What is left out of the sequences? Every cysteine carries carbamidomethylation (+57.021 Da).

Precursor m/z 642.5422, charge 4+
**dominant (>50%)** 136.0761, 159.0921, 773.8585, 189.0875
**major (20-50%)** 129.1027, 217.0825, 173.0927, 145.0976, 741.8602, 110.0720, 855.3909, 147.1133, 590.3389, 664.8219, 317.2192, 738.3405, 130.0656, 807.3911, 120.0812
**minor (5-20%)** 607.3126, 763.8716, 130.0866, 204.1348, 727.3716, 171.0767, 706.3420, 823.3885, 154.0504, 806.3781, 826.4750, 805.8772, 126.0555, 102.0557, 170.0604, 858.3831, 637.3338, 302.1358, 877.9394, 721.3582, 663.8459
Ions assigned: y1 147.1133, y4 590.3389, y6 826.4750, y10(2+) 607.3126, y11(2+) 664.8219, y12(2+) 738.3405, y13(2+) 773.8585, y14(2+) 855.3909, b2 217.0825, b9 858.3831, y1-H2O 129.1027, y1-NH3 130.0866, y12-CH4SO(2+) 706.3420, y13-CH4SO(2+) 741.8602, y14-CH4SO(2+) 823.3885, a2 189.0875, immonium E 102.0557, immonium H 110.0720, immonium Y 136.0761, immonium W 159.0921
Sequence: SEGGLGGNWYAM(+15.99)DNSGEHVTWRK
ID confidence: 90%
Modifications: oxidation on M12; Molecular formula: C110H159N33O37S; Share of listed intensity explained: 66%; Residues the ladder does not order: S1-E2, G3-W9, N14-E17, H18-V19, T20-R22

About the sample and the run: Organism: Homo sapiens. The peptides result from digestion with trypsin. Fragmentation method: HCD.